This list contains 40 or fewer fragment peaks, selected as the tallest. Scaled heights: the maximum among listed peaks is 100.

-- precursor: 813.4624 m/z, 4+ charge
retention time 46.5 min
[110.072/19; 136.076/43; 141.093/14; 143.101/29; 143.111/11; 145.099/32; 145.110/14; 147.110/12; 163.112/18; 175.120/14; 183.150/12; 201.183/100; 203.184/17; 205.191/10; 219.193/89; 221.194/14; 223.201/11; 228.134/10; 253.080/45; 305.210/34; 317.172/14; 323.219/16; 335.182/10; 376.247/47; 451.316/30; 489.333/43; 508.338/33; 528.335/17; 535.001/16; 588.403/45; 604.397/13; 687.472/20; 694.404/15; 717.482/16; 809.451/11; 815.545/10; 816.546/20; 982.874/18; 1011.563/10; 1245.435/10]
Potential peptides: {"[iTRAQ8plex]-AIVVQETMEDIDK[iTRAQ8plex]DK[iTRAQ8plex]DGK[iTRAQ8plex]": "99%"}
Precursor mass error: +0.1 ppm; Explained intensity: 30%; Backbone bonds with an ion: 8 of 17; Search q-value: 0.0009; Protein: Reticulocalbin-3 (C7M84_022967, A0A3R7PEJ3); Position in protein: 56-73; Order not shown by the fragments: Q5-D12, K13-D14, K15-D16
Annotation:
[110.072/19 [unknown]; 136.076/43 [unknown]; 141.093/14 [unknown]; 143.101/29 [unknown]; 143.111/11 [unknown]; 145.099/32 [unknown]; 145.110/14 [unknown]; 147.110/12 [unknown]; 163.112/18 [unknown]; 175.120/14 [unknown]; 183.150/12 [unknown]; 201.183/100 [unknown]; 203.184/17 [unknown]; 205.191/10 [unknown]; 219.193/89 [unknown]; 221.194/14 [unknown]; 223.201/11 [unknown]; 228.134/10 [unknown]; 253.080/45 [unknown]; 305.210/34 [tag ion]; 317.172/14 [unknown]; 323.219/16 [unknown]; 335.182/10 [unknown]; 376.247/47 [b1]; 451.316/30 [y1]; 489.333/43 [b2]; 508.338/33 [y2]; 528.335/17 [y4^2]; 535.001/16 [y6^3]; 588.403/45 [b3]; 604.397/13 [unknown]; 687.472/20 [b4]; 694.404/15 [unknown]; 717.482/16 [unknown]; 809.451/11 [unknown]; 815.545/10 [unknown]; 816.546/20 [unknown]; 982.874/18 [unknown]; 1011.563/10 [unknown]; 1245.435/10 [unknown]]

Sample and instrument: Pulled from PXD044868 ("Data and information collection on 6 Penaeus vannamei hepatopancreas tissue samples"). Sample from Penaeus vannamei. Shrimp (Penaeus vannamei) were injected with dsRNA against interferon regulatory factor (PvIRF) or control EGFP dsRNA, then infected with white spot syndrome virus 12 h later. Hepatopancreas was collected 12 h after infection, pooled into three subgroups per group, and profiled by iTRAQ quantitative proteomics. Experimental condition: material: hepatopancreas; treatment: white spot syndrome virus infection; time: 12 h post infection. Proteolytic enzyme: trypsin. MS/MS acquired on Q Exactive HF.